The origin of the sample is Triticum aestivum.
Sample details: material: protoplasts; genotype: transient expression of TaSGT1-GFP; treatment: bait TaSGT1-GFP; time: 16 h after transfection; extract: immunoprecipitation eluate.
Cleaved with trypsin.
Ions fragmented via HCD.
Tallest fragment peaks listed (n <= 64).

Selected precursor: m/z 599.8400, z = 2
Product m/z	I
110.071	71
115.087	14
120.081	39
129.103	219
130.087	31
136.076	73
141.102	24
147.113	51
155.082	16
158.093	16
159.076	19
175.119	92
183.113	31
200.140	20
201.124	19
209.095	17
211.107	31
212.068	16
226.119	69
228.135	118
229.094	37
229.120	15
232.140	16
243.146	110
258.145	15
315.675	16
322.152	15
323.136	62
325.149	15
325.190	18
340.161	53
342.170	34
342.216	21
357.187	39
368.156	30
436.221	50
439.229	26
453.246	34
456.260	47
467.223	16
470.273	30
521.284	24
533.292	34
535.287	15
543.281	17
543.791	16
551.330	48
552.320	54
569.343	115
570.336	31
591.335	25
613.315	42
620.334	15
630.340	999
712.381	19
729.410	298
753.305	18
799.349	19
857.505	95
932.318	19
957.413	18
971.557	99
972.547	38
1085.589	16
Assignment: INNKVPGLGMR
Posterior probability: 0.99
Theoretical neutral mass: 1197.6652 Da
Matched intensity: 67%
Cleavages seen: 7 of 10
Residues the ladder does not order: G7-M10
Fragment ions:
ion	m/z
int PG	155.082
y(1)-NH3	158.093
y(1)	175.119
a(2)	200.140
b(2)-NH3	211.107
b(2)	228.135
int NN	229.094
int NK	243.146
y(6)++	315.675
b(3)-NH3	325.149
b(6)-NH3++	325.190
int NKV	342.216
int NNK	357.187
b(4)-NH3	453.246
int NNKV	456.260
b(4)	470.273
y(5)	533.292
b(5)-H2O	551.330
b(5)-NH3	552.320
b(5)	569.343
p-NH3++	591.335
y(6)-NH3	613.315
y(6)	630.340
y(7)-NH3	712.381
y(7)	729.410
y(8)	857.505
y(9)	971.557
y(10)	1085.589